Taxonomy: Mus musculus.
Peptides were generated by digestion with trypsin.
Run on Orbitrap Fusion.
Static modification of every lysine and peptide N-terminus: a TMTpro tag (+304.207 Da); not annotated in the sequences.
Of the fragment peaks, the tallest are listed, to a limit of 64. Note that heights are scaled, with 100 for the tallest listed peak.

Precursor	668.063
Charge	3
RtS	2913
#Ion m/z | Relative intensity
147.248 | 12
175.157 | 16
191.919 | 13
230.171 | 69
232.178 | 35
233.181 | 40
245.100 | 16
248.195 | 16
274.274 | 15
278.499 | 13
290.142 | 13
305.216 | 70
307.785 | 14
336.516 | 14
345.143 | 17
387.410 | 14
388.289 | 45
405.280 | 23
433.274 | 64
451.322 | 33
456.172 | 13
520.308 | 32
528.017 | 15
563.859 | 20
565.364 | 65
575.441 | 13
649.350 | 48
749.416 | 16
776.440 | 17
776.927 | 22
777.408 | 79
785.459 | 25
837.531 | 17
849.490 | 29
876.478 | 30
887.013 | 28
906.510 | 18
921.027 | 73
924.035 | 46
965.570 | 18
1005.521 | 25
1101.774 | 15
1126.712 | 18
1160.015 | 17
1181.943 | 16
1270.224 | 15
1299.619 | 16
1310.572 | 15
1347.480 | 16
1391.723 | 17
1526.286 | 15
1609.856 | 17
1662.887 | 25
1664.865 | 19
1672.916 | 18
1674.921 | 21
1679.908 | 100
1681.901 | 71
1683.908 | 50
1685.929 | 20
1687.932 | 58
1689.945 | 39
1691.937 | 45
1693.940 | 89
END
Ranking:
1. QSEQVEKNK - 0.99
Formula: C68[13C]21H151N17[15N]6O27
Monoisotopic mass: 2001.1676 Da
Matched intensity: 30%
Cleavages seen: 8 of 8
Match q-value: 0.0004
Organism: Mus musculus
Measured neutral mass: 2001.167 Da
Peak assignments:
- intact tag, 305.216
- internal SEQ, 345.143
- a1, 405.280
- b1, 433.274
- y1, 451.322
- b2, 520.308
- y4^2+, 563.859
- y2, 565.364
- b3, 649.350
- a4, 749.416
- b8^2+, 776.440
- b4, 777.408
- y8^2+, 785.459
- b5, 876.478
- b6, 1005.521
- y4, 1126.712